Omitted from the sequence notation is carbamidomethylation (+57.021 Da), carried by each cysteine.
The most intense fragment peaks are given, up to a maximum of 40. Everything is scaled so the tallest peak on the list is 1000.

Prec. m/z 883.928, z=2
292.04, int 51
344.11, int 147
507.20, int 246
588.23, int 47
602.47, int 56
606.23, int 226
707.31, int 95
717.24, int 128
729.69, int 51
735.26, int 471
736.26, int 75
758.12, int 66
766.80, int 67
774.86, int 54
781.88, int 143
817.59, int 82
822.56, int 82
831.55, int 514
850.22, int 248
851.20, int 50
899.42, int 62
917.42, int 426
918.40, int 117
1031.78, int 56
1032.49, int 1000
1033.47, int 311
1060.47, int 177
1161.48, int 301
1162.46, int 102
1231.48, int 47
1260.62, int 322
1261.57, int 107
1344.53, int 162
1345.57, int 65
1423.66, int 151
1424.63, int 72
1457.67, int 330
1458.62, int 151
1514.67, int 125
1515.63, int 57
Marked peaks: [(707.31, "y7"), (917.42, "y9"), (1032.49, "y10"), (1161.48, "y11"), (1260.62, "y12"), (1423.66, "y13"), (344.11, "b3"), (507.20, "b4"), (606.23, "b5"), (735.26, "b6"), (850.22, "b7"), (1060.47, "b9"), (1231.48, "b11"), (1344.53, "b12"), (1457.67, "b13"), (1514.67, "b14"), (292.04, "y3-H2O"), (899.42, "y9-H2O"), (588.23, "b5-H2O"), (717.24, "b6-H2O"), (736.26, "b6 13C"), (851.20, "b7 13C"), (918.40, "y9 13C"), (1033.47, "y10 13C"), (1162.46, "y11 13C"), (1261.57, "y12 13C"), (1345.57, "b12 13C"), (1424.63, "y13 13C"), (1458.62, "b13 13C"), (1515.63, "b14 13C")]
Top hit: DEVYVEDPLGNLIGFS
How sure: 99%
PTMs: none | Calculated monoisotopic mass: 1765.8410 Da | Explained intensity: 83% | Bonds covered: 10 of 15 | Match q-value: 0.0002 | Measured neutral mass: 1765.841 Da

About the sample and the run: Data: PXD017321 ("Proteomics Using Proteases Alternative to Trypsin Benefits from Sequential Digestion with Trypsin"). organism=Schizosaccharomyces pombe OY26. Experimental condition: strain: oy26; material: whole cell lysate; extract: in-gel digest with AspN. The protein sample was treated with Asp-N for digestion. Fragmentation was carried out by CID, with LTQ Orbitrap Elite as the instrument. Fragment m/z values are accurate only to about 0.5.